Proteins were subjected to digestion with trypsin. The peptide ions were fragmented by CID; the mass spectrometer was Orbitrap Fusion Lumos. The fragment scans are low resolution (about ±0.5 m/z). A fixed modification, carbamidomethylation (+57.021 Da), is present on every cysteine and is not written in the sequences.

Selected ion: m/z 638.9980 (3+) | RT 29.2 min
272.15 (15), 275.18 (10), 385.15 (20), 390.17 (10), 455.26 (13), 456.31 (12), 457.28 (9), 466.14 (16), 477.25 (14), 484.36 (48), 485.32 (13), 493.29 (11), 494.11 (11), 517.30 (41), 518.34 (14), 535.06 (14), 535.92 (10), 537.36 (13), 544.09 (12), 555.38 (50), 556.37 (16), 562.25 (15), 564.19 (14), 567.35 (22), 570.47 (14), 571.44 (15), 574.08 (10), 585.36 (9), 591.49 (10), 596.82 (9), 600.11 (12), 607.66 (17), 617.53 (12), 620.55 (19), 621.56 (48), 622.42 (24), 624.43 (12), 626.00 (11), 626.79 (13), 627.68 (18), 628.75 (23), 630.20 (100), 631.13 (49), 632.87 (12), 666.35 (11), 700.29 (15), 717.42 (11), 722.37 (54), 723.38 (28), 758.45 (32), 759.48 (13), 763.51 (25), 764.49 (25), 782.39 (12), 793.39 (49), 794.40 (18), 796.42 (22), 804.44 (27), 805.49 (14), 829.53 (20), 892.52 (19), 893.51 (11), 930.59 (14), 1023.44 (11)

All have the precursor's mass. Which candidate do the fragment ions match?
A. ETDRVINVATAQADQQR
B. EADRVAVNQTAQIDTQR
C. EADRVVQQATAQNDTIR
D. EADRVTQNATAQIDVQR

D, that is, EADRVTQNATAQIDVQR.

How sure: 0.90
Peak labels: 630.20 = y5, 722.37 = y13++, 631.13 = y5 13C, 484.36 = b9-H2O++, 517.30 = y4, 758.45 = y6, 829.53 = y7, 571.44 = b5, 518.34 = y4 13C, 930.59 = y8, 759.48 = y6 13C, 455.26 = b4-NH3, 782.39 = b7-H2O, 544.09 = b10++, 493.29 = b9++